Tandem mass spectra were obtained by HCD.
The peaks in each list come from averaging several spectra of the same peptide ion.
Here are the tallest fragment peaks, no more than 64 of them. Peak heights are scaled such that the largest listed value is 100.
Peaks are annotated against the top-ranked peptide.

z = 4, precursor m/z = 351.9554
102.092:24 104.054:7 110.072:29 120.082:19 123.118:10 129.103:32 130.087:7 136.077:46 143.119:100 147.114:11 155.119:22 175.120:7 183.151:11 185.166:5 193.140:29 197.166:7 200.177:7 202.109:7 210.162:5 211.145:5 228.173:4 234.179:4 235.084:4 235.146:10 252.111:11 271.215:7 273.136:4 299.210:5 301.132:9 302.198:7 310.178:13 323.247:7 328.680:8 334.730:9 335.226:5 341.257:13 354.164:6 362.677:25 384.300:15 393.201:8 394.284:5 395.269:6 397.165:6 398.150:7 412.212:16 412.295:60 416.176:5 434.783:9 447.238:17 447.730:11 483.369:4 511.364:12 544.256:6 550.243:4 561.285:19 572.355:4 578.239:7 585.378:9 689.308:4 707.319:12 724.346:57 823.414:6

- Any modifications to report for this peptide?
  No reportable modification.

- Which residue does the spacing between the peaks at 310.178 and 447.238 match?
  The gap amounts to 137.060; the matching residue is histidine (H) at residue mass 137.059.

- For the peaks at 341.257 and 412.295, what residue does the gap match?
  For a gap of 71.038, the match is alanine (A), with residue mass 71.037.

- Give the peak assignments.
  * 110.07 = Imm-H
* 129.10 = y1-H2O
* 130.09 = y1-NH3
* 136.08 = Imm-Y
* 147.11 = y1
* 200.18 = a2
* 210.16 = b2-H2O
* 211.15 = b2-NH3
* 228.17 = b2
* 252.11 = internal-NH
* 273.14 = internal-HY-CO
* 301.13 = internal-HY
* 310.18 = y2
* 323.25 = b3-H2O
* 341.26 = b3
* 354.16 = y5-NH3 2+
* 362.68 = y5 2+
* 384.30 = a4
* 394.28 = b4-H2O
* 395.27 = b4-NH3
* 412.21 = y6 2+
* 412.30 = b4
* 447.24 = y3
* 447.73 = y7 2+
* 483.37 = a5
* 511.36 = b5
* 544.26 = y4-NH3
* 561.29 = y4
* 578.24 = internal-YNHY
* 707.32 = y5-NH3
* 724.35 = y5
* 823.41 = y6

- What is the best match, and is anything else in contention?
  KVLAVAVYNHYK (99%)

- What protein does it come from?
  ATP-dependent Clp protease ATP-binding subunit ClpX (clpX, P0A6H1), residues 86 to 97.